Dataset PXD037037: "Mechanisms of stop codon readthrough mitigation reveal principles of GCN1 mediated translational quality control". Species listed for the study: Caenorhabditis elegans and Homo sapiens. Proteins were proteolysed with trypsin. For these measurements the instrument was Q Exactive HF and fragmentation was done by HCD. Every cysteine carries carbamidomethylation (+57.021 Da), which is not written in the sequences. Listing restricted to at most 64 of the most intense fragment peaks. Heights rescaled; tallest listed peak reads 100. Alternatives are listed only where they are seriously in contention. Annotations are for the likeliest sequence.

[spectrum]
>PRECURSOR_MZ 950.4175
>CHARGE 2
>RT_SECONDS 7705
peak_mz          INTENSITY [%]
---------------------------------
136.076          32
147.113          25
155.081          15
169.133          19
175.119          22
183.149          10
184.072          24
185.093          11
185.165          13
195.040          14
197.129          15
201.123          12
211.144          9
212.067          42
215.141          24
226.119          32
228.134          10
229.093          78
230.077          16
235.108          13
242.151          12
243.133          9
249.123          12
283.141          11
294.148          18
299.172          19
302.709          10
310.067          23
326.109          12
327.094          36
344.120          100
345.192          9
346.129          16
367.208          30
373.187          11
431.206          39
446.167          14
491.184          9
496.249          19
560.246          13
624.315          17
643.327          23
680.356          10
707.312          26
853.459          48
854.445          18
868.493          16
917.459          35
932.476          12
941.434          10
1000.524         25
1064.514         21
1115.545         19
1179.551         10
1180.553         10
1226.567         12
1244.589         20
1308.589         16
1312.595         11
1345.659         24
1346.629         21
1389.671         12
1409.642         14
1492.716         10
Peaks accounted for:
y1 +K	147.113
y2 +M[Oxidation]	294.148
y3 +H	431.206
y4 +E	560.246
y5 +F	707.312
y7 +PI	917.459
y8 +F	1064.514
y9 +D	1179.551
y10 +E	1308.589
y11 +T	1409.642
b2 +NN	229.093
b3 +D	344.120
b4 +F	491.184
y3-CH4SO	367.208
y4-CH4SO	496.249
y7-CH4SO	853.459
y8-CH4SO	1000.524
y9-CH4SO	1115.545
y10-CH4SO	1244.589
y12-CH4SO	1492.716
b2-NH3	212.067
b3-H2O	326.109
b3-NH3	327.094
internal PIFEH	624.315
y9 isotope	1180.553
Shortlist:
- NNDFTEDFPIFEHM[Oxidation]K (99%)
PTMs: oxidation on M14; Chemical formula: C85H118N20O28S; Calculated monoisotopic mass: 1898.8145 Da; Matched intensity: 53%; Backbone bonds with an ion: 12 of 14; Neutral mass: 1898.820 Da